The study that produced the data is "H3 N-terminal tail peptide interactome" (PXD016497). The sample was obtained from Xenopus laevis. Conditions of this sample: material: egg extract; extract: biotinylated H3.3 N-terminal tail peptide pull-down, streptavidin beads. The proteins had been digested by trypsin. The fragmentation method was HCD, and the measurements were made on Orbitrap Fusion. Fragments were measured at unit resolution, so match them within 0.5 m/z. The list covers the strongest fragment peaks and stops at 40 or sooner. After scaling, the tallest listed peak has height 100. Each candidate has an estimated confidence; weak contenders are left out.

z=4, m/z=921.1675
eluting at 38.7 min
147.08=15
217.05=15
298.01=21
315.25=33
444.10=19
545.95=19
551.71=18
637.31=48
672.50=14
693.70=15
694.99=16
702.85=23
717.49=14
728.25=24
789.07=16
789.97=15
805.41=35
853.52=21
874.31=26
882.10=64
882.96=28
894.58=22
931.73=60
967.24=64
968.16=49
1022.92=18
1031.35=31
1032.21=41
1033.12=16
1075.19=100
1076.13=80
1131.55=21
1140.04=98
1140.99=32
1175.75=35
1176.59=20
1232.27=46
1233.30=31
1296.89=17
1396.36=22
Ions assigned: 147.08: y1, 315.25: y3, 637.31: y6, 805.41: y8, 789.07: y14 2+, 853.52: y15 2+, 882.10: y16 2+, 931.73: y17 2+, 967.24: y18 2+, 1031.35: y19 2+, 1075.19: y20 2+, 1140.04: y21 2+, 1232.27: y23 2+, 1296.89: y24 2+, 444.10: b4, 874.31: b9, 545.95: b11 2+, 702.85: b14 2+, 728.25: b8-H2O, 298.01: b3-NH3 or y3-NH3, 1022.92: y19-NH3 2+ or y19-H2O 2+
Assignment: QGEESGSAQDTENAESEAVGEFHEEKTPAPPQPAK - 99%
Mass error: +1.6 ppm
Intensity explained: 61%
Bonds covered: 16 of 34
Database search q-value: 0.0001